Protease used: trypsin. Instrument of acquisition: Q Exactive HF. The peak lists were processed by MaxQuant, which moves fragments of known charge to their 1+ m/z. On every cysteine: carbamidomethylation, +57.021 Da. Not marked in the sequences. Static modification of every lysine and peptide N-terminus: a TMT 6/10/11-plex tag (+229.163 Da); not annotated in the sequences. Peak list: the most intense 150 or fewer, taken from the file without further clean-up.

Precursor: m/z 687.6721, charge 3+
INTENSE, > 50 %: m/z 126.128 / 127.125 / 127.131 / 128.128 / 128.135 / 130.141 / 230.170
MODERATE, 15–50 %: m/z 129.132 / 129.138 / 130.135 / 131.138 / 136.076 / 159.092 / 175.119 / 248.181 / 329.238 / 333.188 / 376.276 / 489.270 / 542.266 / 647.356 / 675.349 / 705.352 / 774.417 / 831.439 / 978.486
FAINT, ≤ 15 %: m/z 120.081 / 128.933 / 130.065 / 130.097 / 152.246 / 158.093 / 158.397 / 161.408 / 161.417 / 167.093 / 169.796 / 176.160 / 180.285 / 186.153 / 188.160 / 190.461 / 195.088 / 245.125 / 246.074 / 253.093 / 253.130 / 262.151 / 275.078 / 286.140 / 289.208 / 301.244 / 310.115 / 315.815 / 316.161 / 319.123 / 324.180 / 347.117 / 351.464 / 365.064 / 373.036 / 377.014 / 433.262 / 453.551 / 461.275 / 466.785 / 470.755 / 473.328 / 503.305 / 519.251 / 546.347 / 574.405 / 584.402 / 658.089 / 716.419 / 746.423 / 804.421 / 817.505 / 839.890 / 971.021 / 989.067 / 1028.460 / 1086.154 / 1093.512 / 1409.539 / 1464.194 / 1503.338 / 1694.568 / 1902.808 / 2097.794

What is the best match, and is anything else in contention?
1. VCWVGHDSSVSVADASR - 99%

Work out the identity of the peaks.
reporter = 126.128, reporter = 127.125, reporter = 127.131, reporter = 128.128, reporter = 128.135, reporter = 129.132, reporter = 129.138, reporter = 130.135, reporter = 130.141, reporter = 131.138, y(1)-NH3 = 158.093, imm(W) = 159.092, int GH-CO = 167.093, y(1) = 175.119, int GH = 195.088, cleaved tag = 230.170, y(2)-NH3 = 245.125, int HD = 253.093, y(2) = 262.151, int VAD = 286.140, a(1) = 301.244, int GHD = 310.115, y(3)-NH3 = 316.161, int CW-CO = 319.123, b(1) = 329.238, y(3) = 333.188, int CW = 347.117, a(2) = 461.275, b(2) = 489.270, y(5) = 519.251, b(7)++ = 542.266, a(3) = 647.356, b(3) = 675.349, y(7) = 705.352, a(4) = 746.423, b(4) = 774.417, y(8) = 804.421, b(5) = 831.439, y(10) = 978.486, y(11) = 1093.512